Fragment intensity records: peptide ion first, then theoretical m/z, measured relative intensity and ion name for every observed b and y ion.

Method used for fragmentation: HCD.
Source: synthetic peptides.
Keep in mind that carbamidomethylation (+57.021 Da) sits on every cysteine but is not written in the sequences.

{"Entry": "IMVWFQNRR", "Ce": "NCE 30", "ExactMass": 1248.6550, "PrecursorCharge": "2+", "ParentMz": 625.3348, "peaks": [[1075.551, 13, "b8"], [906.469, 10, "y6"], [720.390, 10, "y5"], [568.793, 38, "y8^2"], [503.272, 36, "y7^2"], [453.738, 19, "y6^2"], [344.200, 27, "b3"], [245.132, 100, "b2"], [175.119, 39, "y1"]]}

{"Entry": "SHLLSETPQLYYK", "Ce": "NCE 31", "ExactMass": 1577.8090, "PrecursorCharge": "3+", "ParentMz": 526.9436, "peaks": [[993.500, 3, "b9"], [912.483, 7, "y7"], [811.435, 98, "y6"], [768.389, 21, "b7"], [714.382, 22, "y5"], [667.341, 39, "b6"], [621.324, 5, "y10^2"], [586.324, 41, "y4"], [538.298, 16, "b5"], [473.239, 25, "y3"], [456.745, 4, "y7^2"], [451.266, 37, "b4"], [406.221, 100, "y6^2"], [384.698, 3, "b7^2"], [338.182, 69, "b3"], [310.176, 26, "y2"], [225.098, 46, "b2"], [147.113, 17, "y1"]]}

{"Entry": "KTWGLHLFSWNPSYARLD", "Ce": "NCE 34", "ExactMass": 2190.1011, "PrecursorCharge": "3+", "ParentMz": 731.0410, "peaks": [[1468.722, 1, "y12"], [1370.700, 2, "b11"], [1355.638, 5, "y11"], [1208.569, 7, "y10"], [1121.537, 9, "y9"], [1070.578, 6, "b9"], [983.546, 5, "b8"], [935.458, 19, "y8"], [836.478, 8, "b7"], [821.415, 100, "y7"], [803.394, 8, "y13^2"], [724.362, 30, "y6"], [723.394, 15, "b6"], [685.854, 3, "b11^2"], [637.330, 21, "y5"], [586.335, 7, "b5"], [561.272, 2, "y9^2"], [535.793, 6, "b9^2"], [492.277, 3, "b8^2"], [474.267, 11, "y4"], [418.742, 8, "b7^2"], [411.211, 22, "y7^2"], [403.230, 3, "y3"], [362.200, 15, "b6^2"], [247.129, 2, "y2"], [230.150, 4, "b2"], [134.045, 3, "y1"]]}

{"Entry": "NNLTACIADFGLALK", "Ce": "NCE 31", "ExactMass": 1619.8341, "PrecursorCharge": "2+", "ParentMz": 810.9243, "peaks": [[1392.755, 6, "y13"], [1279.672, 41, "y12"], [1178.624, 39, "y11"], [1107.587, 29, "y10"], [947.556, 17, "y9"], [834.472, 34, "y8"], [763.435, 14, "y7"], [648.408, 28, "y6"], [514.262, 3, "b5"], [501.340, 17, "y5"], [444.318, 5, "y4"], [443.225, 10, "b4"], [342.177, 43, "b3"], [331.234, 13, "y3"], [260.197, 9, "y2"], [229.093, 100, "b2"], [147.113, 10, "y1"]]}

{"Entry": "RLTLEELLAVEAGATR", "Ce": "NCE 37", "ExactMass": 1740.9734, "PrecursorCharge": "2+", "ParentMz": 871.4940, "peaks": [[1585.880, 30, "y15"], [1567.869, 6, "b15"], [1472.796, 29, "y14"], [1466.821, 9, "b14"], [1395.784, 12, "b13"], [1371.748, 17, "y13"], [1338.763, 9, "b12"], [1267.726, 46, "b11"], [1258.664, 29, "y12"], [1138.683, 23, "b10"], [1129.621, 42, "y11"], [1039.615, 62, "b9"], [1000.579, 46, "y10"], [968.578, 29, "b8"], [887.495, 38, "y9"], [855.493, 42, "b7"], [774.410, 35, "y8"], [742.409, 41, "b6"], [703.373, 19, "y7"], [698.396, 4, "b13^2"], [634.366, 1, "b11^2"], [613.367, 26, "b5"], [604.305, 13, "y6"], [569.845, 4, "b10^2"], [520.311, 22, "b9^2"], [484.792, 23, "b8^2"], [484.324, 4, "b4"], [475.262, 100, "y5"], [404.225, 14, "y4"], [371.240, 4, "b3"], [347.204, 4, "y3"], [276.167, 12, "y2"], [270.192, 9, "b2"], [175.119, 80, "y1"]]}

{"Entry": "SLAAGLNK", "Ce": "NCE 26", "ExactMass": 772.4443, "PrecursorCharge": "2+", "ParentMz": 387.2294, "peaks": [[686.420, 2, "y7"], [573.336, 100, "y6"], [502.298, 29, "y5"], [431.261, 27, "y4"], [374.240, 3, "y3"], [343.713, 2, "y7^2"], [343.198, 1, "b4"], [287.171, 1, "y6^2"], [272.160, 12, "b3"], [261.156, 19, "y2"], [201.123, 46, "b2"], [147.113, 6, "y1"]]}

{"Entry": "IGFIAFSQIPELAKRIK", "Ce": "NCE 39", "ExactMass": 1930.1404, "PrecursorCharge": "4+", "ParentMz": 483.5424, "peaks": [[1067.693, 4, "y9"], [954.609, 70, "y8"], [857.557, 16, "y7"], [750.948, 2, "y13^2"], [728.514, 25, "y6"], [649.371, 2, "b6"], [641.896, 8, "y11^2"], [615.430, 20, "y5"], [544.393, 9, "y4"], [534.350, 18, "y9^2"], [502.302, 9, "b5"], [477.808, 100, "y8^2"], [431.265, 5, "b4"], [429.282, 7, "y7^2"], [416.298, 7, "y3"], [364.761, 5, "y6^2"], [318.875, 4, "y8^3"], [318.181, 41, "b3"], [260.197, 2, "y2"], [171.113, 5, "b2"], [147.113, 4, "y1"]]}

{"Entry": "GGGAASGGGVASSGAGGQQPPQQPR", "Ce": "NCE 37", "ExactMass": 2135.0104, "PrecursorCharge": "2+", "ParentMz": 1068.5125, "peaks": [[1822.879, 2, "y20"], [1735.847, 3, "y19"], [1678.826, 3, "y18"], [1621.804, 3, "y17"], [1564.783, 2, "y16"], [1465.714, 20, "y15"], [1394.677, 17, "y14"], [1307.645, 13, "y13"], [1220.613, 14, "y12"], [1163.592, 5, "y11"], [1092.554, 15, "y10"], [1035.533, 6, "y9"], [978.512, 3, "y8"], [850.453, 9, "y7"], [742.348, 2, "b11"], [722.394, 100, "y6"], [671.311, 4, "b10"], [625.342, 16, "y5"], [572.242, 3, "b9"], [528.289, 2, "y4"], [515.221, 2, "b8"], [458.199, 3, "b7"], [401.178, 2, "b6"], [400.230, 8, "y3"], [314.146, 7, "b5"], [272.172, 28, "y2"], [243.109, 11, "b4"], [175.119, 5, "y1"], [172.072, 5, "b3"]]}

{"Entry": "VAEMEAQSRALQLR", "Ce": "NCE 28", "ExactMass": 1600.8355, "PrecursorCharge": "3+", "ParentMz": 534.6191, "peaks": [[751.891, 67, "y13^2"], [716.372, 100, "y12^2"], [651.851, 41, "y11^2"], [586.331, 21, "y10^2"], [521.809, 14, "y9^2"], [486.291, 4, "y8^2"], [422.262, 3, "y7^2"], [300.155, 6, "b3"], [175.119, 1, "y1"], [171.113, 20, "b2"]]}

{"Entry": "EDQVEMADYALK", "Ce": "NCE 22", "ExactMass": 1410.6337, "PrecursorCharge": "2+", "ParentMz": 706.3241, "peaks": [[1265.535, 8, "b11"], [1039.513, 45, "y9"], [940.444, 100, "y8"], [811.402, 54, "y7"], [732.287, 8, "b6"], [680.361, 34, "y6"], [609.324, 14, "y5"], [601.246, 9, "b5"], [584.289, 15, "y10^2"], [494.297, 17, "y4"], [472.204, 19, "b4"], [373.135, 31, "b3"], [331.234, 5, "y3"], [260.197, 6, "y2"], [245.077, 5, "b2"], [147.113, 28, "y1"]]}

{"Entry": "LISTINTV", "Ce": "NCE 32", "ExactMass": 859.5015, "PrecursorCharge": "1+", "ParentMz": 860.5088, "peaks": [[743.430, 4, "b7"], [642.382, 6, "b6"], [634.341, 1, "y6"], [528.339, 9, "b5"], [446.261, 3, "y4"], [415.255, 52, "b4"], [333.177, 15, "y3"], [314.207, 18, "b3"], [227.175, 100, "b2"], [219.134, 10, "y2"]]}

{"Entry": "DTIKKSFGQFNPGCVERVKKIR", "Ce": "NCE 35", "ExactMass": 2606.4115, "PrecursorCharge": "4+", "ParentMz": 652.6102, "peaks": [[1011.539, 3, "y17^2"], [1005.536, 2, "b9"], [894.489, 4, "y15^2"], [877.478, 2, "b8"], [865.978, 9, "y14^2"], [820.456, 2, "b7"], [801.948, 18, "y13^2"], [760.092, 2, "y19^3"], [728.414, 26, "y12^2"], [717.393, 3, "y18^3"], [673.388, 4, "b6"], [671.393, 100, "y11^2"], [643.461, 1, "y5"], [633.828, 4, "b11^2"], [622.866, 18, "y10^2"], [594.356, 6, "y9^2"], [544.393, 2, "y4"], [514.340, 2, "y8^2"], [503.272, 2, "b9^2"], [464.806, 2, "y7^2"], [447.931, 14, "y11^3"], [439.243, 2, "b8^2"], [416.298, 1, "y3"], [400.285, 3, "y6^2"], [330.166, 2, "b3"], [288.203, 3, "y2"], [217.082, 9, "b2"], [175.119, 28, "y1"]]}

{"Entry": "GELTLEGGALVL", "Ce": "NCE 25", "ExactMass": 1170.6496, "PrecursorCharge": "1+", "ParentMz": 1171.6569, "peaks": [[1040.562, 91, "b11"], [985.593, 1, "y10"], [941.494, 100, "b10"], [872.509, 3, "y9"], [828.410, 91, "b9"], [771.461, 5, "y8"], [757.373, 13, "b8"], [700.351, 9, "b7"], [658.377, 11, "y7"], [643.330, 18, "b6"], [529.334, 5, "y6"], [514.287, 9, "b5"], [401.203, 7, "b4"], [300.155, 4, "b3"]]}

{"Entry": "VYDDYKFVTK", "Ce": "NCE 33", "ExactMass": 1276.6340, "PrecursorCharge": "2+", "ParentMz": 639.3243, "peaks": [[1178.573, 33, "y9"], [1030.488, 6, "b8"], [1015.509, 100, "y8"], [931.420, 32, "b7"], [900.483, 37, "y7"], [785.456, 39, "y6"], [784.351, 3, "b6"], [656.256, 3, "b5"], [622.392, 31, "y5"], [589.790, 64, "y9^2"], [508.258, 25, "y8^2"], [494.297, 55, "y4"], [493.193, 15, "b4"], [450.745, 11, "y7^2"], [393.231, 9, "y6^2"], [378.166, 12, "b3"], [347.229, 17, "y3"], [263.139, 27, "b2"], [248.160, 53, "y2"], [147.113, 37, "y1"]]}